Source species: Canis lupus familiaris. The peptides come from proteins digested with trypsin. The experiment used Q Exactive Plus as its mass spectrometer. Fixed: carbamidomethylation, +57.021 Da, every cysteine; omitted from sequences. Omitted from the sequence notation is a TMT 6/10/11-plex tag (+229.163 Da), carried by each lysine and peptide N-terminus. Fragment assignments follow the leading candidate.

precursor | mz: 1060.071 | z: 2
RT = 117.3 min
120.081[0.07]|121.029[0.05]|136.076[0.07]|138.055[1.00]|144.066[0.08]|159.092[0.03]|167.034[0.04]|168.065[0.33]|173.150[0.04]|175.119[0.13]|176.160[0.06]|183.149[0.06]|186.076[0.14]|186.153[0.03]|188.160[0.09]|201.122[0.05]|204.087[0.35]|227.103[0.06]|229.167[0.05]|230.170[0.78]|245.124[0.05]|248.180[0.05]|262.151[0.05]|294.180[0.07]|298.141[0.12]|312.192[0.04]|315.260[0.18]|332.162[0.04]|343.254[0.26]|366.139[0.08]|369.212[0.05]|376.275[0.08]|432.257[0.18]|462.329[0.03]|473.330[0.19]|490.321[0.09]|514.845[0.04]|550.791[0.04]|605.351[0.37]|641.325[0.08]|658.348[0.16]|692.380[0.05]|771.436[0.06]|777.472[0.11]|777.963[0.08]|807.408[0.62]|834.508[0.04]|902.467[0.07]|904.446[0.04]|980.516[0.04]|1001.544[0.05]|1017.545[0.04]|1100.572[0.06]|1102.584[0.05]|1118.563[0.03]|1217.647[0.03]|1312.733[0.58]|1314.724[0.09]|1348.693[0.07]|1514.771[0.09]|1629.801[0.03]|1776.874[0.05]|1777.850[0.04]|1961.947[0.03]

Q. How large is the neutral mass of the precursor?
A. That works out to 2118.127 Da: (m/z − 1.00728) × 2.

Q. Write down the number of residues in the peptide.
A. The peptide has 17 residues.

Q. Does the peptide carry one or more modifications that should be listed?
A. No modification to report.

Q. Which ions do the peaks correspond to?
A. y1 = 175.119; y2 = 262.151; y4 = 432.257; y6 = 658.348; y7 = 771.436; y8 = 902.467; y9 = 1001.544; y10 = 1102.584; y12 = 1312.733; y14 = 1514.771; y15 = 1629.801; y16 = 1776.874; b1 = 343.254; b2 = 490.321; b3 = 605.351; b4 = 692.380; b5 = 807.408; b6 = 904.446; b7 = 1017.545; b9 = 1217.647; b10 = 1348.693; y2-17 = 245.124; y6-17 = 641.325; b8-18 = 1100.572; a1 = 315.260; a2 = 462.329; TV internal = 201.122; PE internal = 227.103; PIT-18 internal = 294.180; PEA internal = 298.141; PIT internal = 312.192; TVM internal = 332.162; F immonium = 120.081; tag ion = 230.170

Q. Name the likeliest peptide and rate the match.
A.
1. LFDSDPITVMIPEAVSR (confidence 99%)

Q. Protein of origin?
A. Clusterin (CLU, P25473), residues 405 to 421.

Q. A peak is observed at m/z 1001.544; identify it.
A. m/z: 1001.544 | Ion: y9 | Description: the last 9 residues (VMIPEAVSR), charge 1+

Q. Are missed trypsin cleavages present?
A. Missed sites: 0.